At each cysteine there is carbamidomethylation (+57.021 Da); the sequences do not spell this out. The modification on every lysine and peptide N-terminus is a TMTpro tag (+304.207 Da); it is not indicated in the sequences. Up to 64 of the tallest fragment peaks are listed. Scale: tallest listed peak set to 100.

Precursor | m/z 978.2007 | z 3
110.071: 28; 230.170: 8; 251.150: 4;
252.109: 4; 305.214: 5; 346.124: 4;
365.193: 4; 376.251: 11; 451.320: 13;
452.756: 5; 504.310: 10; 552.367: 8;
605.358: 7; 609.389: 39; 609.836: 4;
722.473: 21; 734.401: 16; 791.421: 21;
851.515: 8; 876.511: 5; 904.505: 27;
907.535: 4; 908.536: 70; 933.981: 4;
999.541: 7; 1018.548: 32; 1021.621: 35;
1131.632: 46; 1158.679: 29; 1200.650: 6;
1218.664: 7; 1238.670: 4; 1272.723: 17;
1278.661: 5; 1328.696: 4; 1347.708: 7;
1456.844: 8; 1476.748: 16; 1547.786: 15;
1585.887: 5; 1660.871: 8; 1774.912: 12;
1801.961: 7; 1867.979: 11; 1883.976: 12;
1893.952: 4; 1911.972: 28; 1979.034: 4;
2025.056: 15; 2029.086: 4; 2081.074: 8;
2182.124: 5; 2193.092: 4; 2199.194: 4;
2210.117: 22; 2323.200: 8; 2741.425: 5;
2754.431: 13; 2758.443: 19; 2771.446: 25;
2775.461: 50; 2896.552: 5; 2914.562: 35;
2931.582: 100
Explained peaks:
451.320: y1
552.367: y2
609.389: y3
722.473: y4
851.515: y5
908.536: y6
1021.621: y7
1158.679: y8
1272.723: y9
1456.844: y11
1585.887: y12
1801.961: y14
2029.086: y16
2199.194: y18
376.251: b1
504.310: b2
605.358: b3
734.401: b4
791.421: b5
904.505: b6
1018.548: b7
1131.632: b8
1218.664: b9
1347.708: b10
1476.748: b11
1547.786: b12
1660.871: b13
1774.912: b14
1911.972: b15
2025.056: b16
1200.650: b9-H2O
1893.952: b15-H2O
2193.092: b18-H2O
876.511: a6
1883.976: a15
251.150: internal HL
252.109: internal NH
346.124: internal SEE
365.193: internal LNH
110.071: Imm-H
305.214: intact tag
Candidates: {"AQTEGINISEEALNHLGEIGTK": 0.99}
Precursor error: +0.1 ppm
From protein: RuvB-like 1 (Ruvbl1, P60123)
Species: Rattus norvegicus

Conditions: Biological source: Rattus norvegicus. Conditions of this sample: material: hippocampus; time: young adult (8 weeks old at start); tmt mix: ethanol gavage and water gavage rats; fraction: 21. The digesting enzyme was trypsin. Note that the instrument was Q Exactive HF.